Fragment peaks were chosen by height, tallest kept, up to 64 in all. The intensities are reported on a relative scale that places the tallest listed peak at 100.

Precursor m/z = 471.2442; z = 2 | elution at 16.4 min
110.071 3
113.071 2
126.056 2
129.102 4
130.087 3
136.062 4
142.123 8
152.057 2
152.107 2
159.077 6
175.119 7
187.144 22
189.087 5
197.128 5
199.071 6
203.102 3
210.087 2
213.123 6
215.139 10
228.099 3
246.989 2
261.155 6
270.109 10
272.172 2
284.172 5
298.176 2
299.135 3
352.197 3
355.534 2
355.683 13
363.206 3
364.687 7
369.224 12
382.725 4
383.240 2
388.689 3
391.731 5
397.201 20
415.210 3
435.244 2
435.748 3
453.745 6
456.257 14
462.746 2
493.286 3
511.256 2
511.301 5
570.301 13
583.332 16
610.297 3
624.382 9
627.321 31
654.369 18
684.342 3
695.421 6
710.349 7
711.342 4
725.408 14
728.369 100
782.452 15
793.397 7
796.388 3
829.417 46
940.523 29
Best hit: KENNSPPR - 90%
Modifications: none
Calculated mass: 940.4726 Da
Precursor mass error: +1.3 ppm
Intensity explained: 9%
Backbone bonds with an ion: 6 of 7
Source protein: Dyslexia-associated protein KIAA0319 (KIAA0319, Q5VV43)
Peak identities: 175.12 y1 | 272.17 y2 | 369.22 y3 | 456.26 y4 | 570.30 y5 | 684.34 y6 | 352.20 y3-NH3

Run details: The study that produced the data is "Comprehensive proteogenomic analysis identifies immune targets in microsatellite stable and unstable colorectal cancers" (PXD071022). The sample material stems from Homo sapiens. Experimental condition: material: primary tumor tissue (colon); clinical group: colorectal adenocarcinoma; extract: HLA class I peptides (W6/32 immunoprecipitation). These are peptides measured without any protease digest. Data acquired on Orbitrap Ascend.